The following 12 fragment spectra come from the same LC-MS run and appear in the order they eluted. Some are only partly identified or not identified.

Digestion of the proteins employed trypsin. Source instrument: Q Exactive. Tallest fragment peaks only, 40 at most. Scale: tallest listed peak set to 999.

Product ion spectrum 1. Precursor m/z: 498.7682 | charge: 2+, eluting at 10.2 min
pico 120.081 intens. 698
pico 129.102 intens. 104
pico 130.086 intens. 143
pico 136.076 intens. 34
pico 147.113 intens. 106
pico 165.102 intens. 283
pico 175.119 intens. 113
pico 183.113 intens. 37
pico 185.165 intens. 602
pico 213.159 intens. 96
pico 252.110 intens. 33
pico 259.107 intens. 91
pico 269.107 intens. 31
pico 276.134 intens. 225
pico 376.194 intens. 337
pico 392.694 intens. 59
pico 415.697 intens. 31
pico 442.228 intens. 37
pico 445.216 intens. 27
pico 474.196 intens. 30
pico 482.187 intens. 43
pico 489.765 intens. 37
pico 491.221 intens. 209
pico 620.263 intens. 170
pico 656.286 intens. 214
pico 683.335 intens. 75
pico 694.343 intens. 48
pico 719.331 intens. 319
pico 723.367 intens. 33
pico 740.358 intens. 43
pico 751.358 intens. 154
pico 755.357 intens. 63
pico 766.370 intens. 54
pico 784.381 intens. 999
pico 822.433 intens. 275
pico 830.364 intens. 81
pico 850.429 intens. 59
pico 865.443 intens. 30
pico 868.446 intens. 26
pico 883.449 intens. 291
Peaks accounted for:
147.113 y1
683.335 y6
784.381 y7
392.694 y7²⁺
883.449 y8
442.228 y8²⁺
213.159 b2
694.343 b6
751.358 b7
850.429 b8
129.102 y1-H2O
130.086 y1-NH3
766.370 y7-H2O
865.443 y8-H2O
185.165 a2
723.367 a7
822.433 a8
489.765 parent-H2O²⁺
482.187 int TQTE(+21.98)
Possible sequences: {"LVTQTEGVK with a sodium ion in place of a proton (+21.982 Da) (unlocalised)": 0.90}

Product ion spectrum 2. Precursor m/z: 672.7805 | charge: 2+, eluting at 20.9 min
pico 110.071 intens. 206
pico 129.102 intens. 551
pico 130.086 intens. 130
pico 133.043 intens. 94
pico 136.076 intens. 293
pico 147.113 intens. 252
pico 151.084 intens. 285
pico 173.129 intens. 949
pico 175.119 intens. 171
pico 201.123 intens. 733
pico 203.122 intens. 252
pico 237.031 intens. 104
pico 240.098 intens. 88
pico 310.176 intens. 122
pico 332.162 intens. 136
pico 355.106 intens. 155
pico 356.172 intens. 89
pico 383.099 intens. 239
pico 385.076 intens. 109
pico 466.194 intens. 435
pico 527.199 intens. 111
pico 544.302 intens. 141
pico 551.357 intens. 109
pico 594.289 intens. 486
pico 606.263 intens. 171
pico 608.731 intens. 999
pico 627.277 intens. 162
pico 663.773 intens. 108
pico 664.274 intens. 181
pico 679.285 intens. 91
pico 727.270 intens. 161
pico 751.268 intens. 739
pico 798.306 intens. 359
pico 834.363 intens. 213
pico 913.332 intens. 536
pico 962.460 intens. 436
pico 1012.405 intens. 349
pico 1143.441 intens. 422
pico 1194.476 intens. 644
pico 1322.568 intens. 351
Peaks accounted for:
175.119 y1
727.270 y5
798.306 y6
913.332 y7
1012.405 y8
1143.441 y9
201.123 b2
332.162 b3
173.129 a2
663.773 parent-NH3²⁺
133.043 imm(C(cam))
664.274 parent-NH3²⁺+i
Possible sequences: {"TVMVDAC(+57.02)MTC(+57.02)R selected as M+1": 0.99}
Intensity explained: 35% | Stretches of unproven order: T1-V2, C7-C10

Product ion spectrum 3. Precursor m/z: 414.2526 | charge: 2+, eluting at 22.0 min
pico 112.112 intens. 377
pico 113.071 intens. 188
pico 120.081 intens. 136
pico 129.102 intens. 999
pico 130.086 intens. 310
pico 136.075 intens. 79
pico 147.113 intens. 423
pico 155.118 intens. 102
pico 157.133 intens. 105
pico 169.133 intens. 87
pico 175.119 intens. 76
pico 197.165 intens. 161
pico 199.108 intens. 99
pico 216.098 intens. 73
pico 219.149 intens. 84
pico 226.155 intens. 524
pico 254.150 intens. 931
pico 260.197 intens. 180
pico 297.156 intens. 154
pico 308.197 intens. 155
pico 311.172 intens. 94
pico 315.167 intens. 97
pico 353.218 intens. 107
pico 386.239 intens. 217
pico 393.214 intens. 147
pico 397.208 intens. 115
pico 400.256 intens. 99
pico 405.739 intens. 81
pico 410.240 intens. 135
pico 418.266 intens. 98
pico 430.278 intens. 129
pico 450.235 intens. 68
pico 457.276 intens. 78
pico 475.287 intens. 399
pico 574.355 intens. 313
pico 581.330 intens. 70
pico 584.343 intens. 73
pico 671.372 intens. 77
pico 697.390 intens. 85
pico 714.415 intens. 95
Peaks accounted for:
147.113 y1
260.197 y2
418.266 y4
475.287 y5
574.355 y6
254.150 b2
353.218 b3
410.240 b4
129.102 y1-H2O
130.086 y1-NH3
400.256 y4-H2O
457.276 y5-H2O
671.372 y7-NH3
393.214 b4-NH3
450.235 b5-NH3
112.112 a1
226.155 a2
405.739 parent-NH3²⁺
216.098 int GGT
315.167 int VGGT
Possible sequences: {"(+26.02)-LNVGGTIK": 0.85, "none of these": 0.15}
Intensity explained: 71% | Stretches of unproven order: L1-N2, G5-T6

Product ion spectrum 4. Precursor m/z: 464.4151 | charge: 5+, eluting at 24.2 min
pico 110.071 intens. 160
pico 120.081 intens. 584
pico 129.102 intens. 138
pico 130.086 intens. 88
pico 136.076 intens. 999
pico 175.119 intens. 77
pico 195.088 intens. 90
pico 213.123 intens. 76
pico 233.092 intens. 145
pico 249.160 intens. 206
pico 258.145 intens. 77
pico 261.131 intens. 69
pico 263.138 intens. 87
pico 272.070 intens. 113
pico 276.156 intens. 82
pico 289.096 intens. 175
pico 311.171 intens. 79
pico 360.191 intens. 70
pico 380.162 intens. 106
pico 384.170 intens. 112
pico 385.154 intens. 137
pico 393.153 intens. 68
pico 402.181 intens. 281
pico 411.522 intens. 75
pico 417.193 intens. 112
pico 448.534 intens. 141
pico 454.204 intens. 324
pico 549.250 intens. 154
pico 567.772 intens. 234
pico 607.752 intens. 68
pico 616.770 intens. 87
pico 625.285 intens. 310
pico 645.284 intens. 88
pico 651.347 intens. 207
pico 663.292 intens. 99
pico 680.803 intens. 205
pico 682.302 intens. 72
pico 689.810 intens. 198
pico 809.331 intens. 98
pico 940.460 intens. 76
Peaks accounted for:
276.156 y2
940.460 y7
567.772 y9²⁺
625.285 y10²⁺
417.193 y10³⁺
689.810 y11²⁺
289.096 b2
402.181 b3
549.250 b4
663.292 b5
129.102 y1-H2O
130.086 y1-NH3
258.145 y2-H2O
616.770 y10-NH3²⁺
680.803 y11-H2O²⁺
272.070 b2-NH3
384.170 b3-H2O
385.154 b3-NH3
645.284 b5-H2O
809.331 b6-NH3
195.088 int GH
110.071 imm(H)
120.081 imm(F)
136.076 imm(Y)
Possible sequences: {"QC(+57.02)IFNYLEN(+0.98)GHNQHREEK selected as M+1": 0.90}
Intensity explained: 72% | Stretches of unproven order: Q1-C2, Y6-L7, G10-H11, N12-E16, E17-K18

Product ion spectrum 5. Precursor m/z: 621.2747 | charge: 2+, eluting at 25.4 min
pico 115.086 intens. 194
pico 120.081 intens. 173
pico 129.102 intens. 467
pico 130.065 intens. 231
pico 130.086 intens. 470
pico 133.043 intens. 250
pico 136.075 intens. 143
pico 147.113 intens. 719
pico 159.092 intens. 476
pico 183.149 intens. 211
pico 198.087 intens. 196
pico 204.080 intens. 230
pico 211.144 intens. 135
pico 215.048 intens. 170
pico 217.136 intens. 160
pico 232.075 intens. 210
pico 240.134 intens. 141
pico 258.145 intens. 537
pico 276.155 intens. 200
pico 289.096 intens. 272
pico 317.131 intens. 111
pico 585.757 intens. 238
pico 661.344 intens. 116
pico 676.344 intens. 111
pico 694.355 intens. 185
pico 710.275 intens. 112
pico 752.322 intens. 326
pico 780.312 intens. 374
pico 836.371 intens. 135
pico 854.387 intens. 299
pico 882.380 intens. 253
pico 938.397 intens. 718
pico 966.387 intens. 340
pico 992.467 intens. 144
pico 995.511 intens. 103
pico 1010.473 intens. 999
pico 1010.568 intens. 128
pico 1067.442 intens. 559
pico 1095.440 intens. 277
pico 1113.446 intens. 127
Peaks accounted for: no assignments
Possible sequences: no reliable match

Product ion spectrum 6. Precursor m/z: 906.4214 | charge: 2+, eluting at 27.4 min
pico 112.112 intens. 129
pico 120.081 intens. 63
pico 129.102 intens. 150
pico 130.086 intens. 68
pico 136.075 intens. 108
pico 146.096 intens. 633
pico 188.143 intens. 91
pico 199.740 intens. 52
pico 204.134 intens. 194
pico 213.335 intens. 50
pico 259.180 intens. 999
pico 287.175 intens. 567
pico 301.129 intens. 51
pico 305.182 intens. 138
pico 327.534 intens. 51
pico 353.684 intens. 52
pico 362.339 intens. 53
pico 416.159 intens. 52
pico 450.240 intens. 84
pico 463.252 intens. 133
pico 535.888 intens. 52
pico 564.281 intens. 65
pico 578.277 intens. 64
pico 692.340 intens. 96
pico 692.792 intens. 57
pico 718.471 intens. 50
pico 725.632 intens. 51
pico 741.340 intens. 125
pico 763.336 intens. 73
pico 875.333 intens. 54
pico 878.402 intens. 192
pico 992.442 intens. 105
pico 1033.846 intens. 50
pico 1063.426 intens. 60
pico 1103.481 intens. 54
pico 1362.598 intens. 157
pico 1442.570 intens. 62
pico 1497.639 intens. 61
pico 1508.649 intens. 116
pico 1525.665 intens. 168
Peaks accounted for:
204.134 y2
305.182 y3
463.252 y5
578.277 y6
741.340 y7
878.402 y8
992.442 y9
1362.598 y12
1525.665 y13
763.336 y13²⁺
287.175 b2
450.240 b3
564.281 b4
692.340 b5
129.102 y1-H2O
130.086 y1-NH3
1103.481 y10-NH3
1508.649 y13-NH3
112.112 a1
259.180 a2
301.129 int HY
416.159 int HYD
120.081 imm(F)
136.075 imm(Y)
Possible sequences: {"(+26.02)-IFYNQQNHYDGTTGK": 0.85, "none of these": 0.15}
Intensity explained: 73% | Stretches of unproven order: I1-F2, G11-T12, G14-K15

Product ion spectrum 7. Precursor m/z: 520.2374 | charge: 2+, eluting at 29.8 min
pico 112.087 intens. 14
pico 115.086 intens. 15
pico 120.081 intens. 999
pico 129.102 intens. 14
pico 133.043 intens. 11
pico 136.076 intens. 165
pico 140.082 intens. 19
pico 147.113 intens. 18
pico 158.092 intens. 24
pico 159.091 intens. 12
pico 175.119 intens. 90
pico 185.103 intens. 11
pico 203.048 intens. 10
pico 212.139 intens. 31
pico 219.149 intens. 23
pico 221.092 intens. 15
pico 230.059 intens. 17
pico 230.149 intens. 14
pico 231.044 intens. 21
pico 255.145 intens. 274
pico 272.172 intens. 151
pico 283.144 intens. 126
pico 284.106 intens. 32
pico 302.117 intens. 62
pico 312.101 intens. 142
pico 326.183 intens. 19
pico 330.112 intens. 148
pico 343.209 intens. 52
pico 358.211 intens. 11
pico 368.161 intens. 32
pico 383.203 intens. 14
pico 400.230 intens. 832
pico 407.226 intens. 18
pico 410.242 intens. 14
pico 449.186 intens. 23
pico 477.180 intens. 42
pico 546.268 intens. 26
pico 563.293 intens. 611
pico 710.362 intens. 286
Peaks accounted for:
175.119 y1
272.172 y2
343.209 y3
400.230 y4
563.293 y5
710.362 y6
231.044 b2
330.112 b3
477.180 b4
158.092 y1-NH3
255.145 y2-NH3
326.183 y3-NH3
383.203 y4-NH3
546.268 y5-NH3
312.101 b3-H2O
203.048 a2
302.117 a3
449.186 a4
221.092 int YG
368.161 int FYG
112.087 imm(R-NH3)
120.081 imm(F)
136.076 imm(Y)
Possible sequences: {"C(+39.99)SVFYGAPR": 0.75, "none of these": 0.25}

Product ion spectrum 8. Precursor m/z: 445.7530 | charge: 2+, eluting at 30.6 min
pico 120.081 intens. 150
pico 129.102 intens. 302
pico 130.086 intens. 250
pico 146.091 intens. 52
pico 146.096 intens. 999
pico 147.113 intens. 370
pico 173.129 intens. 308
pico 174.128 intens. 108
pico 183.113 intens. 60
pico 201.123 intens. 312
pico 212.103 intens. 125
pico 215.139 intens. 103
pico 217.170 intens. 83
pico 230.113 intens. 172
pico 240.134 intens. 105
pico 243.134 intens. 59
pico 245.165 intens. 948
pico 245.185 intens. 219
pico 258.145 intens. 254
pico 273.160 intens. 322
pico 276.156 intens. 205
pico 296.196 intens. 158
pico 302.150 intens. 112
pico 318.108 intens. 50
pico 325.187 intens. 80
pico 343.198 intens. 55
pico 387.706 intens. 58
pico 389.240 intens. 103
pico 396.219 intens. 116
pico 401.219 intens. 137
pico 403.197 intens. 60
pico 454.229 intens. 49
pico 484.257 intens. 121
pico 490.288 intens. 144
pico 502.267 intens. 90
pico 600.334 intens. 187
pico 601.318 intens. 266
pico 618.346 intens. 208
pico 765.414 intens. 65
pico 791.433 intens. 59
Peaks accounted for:
147.113 y1
276.156 y2
389.240 y3
490.288 y4
618.346 y5
765.414 y6
273.160 b2
401.219 b3
502.267 b4
129.102 y1-H2O
130.086 y1-NH3
258.145 y2-H2O
600.334 y5-H2O
601.318 y5-NH3
484.257 b4-H2O
245.165 a2
212.103 int QT-H2O
215.139 int TL
230.113 int QT
243.134 int LE
325.187 int QTL-H2O
343.198 int QTL
120.081 imm(F)
Possible sequences: {"(+26.02)-VFQTLEK": 0.85, "none of these": 0.15}
Intensity explained: 62% | Stretches of unproven order: none

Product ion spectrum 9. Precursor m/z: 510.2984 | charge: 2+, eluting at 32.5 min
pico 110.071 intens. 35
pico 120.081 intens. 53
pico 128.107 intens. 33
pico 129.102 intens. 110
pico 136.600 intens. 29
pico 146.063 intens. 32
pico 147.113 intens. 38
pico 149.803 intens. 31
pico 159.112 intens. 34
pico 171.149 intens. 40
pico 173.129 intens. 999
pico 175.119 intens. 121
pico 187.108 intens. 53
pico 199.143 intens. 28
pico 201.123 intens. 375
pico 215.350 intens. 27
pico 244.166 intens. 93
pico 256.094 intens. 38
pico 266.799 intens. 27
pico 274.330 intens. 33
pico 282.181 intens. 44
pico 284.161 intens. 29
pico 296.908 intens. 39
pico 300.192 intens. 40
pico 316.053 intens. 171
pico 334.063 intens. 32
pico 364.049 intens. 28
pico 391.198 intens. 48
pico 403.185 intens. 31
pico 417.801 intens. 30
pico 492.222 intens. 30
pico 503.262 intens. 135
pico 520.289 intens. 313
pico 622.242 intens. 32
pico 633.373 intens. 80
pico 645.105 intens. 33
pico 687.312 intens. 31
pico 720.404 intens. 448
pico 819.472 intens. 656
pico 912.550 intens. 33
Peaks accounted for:
175.119 y1
520.289 y4
633.373 y5
720.404 y6
819.472 y7
201.123 b2
300.192 b3
503.262 y4-NH3
282.181 b3-H2O
173.129 a2
159.112 int VS-CO
171.149 int VV-CO
187.108 int VS
199.143 int VV
120.081 imm(F)
Possible sequences: {"TVVSLPTFR": 0.99}
Intensity explained: 76% | Specificity: one end was not made by the enzyme | Stretches of unproven order: T1-V2, P6-F8

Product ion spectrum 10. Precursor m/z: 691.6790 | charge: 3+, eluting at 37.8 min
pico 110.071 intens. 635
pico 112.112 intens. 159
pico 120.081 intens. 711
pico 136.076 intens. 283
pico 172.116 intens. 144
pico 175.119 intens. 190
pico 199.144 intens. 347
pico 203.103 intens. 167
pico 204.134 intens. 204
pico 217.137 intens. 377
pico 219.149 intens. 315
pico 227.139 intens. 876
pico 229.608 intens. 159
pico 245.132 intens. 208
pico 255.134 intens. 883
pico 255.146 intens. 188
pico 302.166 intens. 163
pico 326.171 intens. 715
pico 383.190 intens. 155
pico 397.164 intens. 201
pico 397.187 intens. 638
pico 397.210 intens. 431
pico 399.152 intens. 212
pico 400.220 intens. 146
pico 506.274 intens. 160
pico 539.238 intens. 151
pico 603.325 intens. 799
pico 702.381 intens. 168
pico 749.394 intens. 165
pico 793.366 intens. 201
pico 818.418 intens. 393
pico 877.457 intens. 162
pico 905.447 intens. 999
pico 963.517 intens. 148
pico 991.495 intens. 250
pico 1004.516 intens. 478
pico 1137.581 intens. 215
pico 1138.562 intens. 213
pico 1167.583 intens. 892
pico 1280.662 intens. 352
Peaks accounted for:
175.119 y1
506.274 y4
603.325 y5
302.166 y5²⁺
818.418 y8
905.447 y9
1004.516 y10
1167.583 y11
1280.662 y12
255.134 b2
326.171 b3
397.210 b4
793.366 b8
397.187 b8²⁺
255.146 y2-NH3
112.112 a1
227.139 a2
397.164 int MAGH
110.071 imm(H)
120.081 imm(F)
136.076 imm(Y)
Possible sequences: {"(+26.02)-LDAAMAGHIYVSGSAPSFPR": 0.85, "none of these": 0.15}
Intensity explained: 73% | Stretches of unproven order: L1-D2, M5-H8, G13-A15, S17-P19

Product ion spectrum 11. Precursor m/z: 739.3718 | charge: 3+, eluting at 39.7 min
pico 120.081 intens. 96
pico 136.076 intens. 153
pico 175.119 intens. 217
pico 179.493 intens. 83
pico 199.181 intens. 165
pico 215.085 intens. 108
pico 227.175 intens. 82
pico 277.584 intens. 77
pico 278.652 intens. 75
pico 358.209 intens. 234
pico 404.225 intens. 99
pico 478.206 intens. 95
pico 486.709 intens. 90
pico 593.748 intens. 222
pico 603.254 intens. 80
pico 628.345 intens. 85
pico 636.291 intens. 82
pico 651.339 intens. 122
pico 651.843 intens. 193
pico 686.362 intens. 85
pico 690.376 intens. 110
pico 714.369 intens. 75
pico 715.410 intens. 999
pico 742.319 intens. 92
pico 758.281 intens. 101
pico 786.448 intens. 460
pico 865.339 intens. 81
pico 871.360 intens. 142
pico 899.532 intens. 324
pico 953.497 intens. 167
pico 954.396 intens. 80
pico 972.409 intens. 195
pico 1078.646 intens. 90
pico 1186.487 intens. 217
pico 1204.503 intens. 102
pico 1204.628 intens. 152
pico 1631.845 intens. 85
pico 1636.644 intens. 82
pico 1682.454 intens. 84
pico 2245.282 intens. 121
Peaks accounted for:
175.119 y1
404.225 y4
715.410 y7
358.209 y7²⁺
786.448 y8
899.532 y9
742.319 b7
871.360 b8
972.409 b9
1204.503 b11
954.396 b9-H2O
1186.487 b11-H2O
199.181 int LL-CO
227.175 int LL
Possible sequences: {"LPQGC(+57.02)GEQ(+0.98)TMTLLAPTLAASR": 0.80, "LPQ(+0.98)GC(+57.02)GEQTMTLLAPTLAASR": 0.05}

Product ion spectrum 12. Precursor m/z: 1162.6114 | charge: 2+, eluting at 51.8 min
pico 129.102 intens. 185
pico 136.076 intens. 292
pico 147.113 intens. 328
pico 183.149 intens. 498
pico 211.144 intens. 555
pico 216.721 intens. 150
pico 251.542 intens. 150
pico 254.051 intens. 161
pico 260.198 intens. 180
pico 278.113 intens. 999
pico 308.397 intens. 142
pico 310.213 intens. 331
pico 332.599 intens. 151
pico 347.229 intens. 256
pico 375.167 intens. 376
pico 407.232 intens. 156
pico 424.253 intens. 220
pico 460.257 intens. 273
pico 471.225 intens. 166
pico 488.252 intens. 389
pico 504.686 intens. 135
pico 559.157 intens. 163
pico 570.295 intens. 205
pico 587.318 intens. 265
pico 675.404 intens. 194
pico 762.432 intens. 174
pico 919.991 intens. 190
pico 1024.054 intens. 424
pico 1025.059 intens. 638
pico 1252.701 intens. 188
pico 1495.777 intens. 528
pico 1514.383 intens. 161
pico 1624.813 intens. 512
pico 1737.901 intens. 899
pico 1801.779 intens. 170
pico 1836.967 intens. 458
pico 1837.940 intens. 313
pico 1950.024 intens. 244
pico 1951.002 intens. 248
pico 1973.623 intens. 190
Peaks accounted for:
147.113 y1
260.198 y2
347.229 y3
675.404 y7
762.432 y8
1495.777 y15
1624.813 y16
1737.901 y17
1836.967 y18
1024.054 y20²⁺
278.113 b2
375.167 b3
488.252 b4
587.318 b5
129.102 y1-H2O
471.225 b4-NH3
570.295 b5-NH3
460.257 a4
183.149 int PL-CO
211.144 int PL
310.213 int PLV
424.253 int NPLV
136.076 imm(Y)
Possible sequences: {"YNPLVLENELNAAVSLSGASLK and a sodium ion in place of a proton (+21.982 Da), position not fixed by the fragments": 0.90}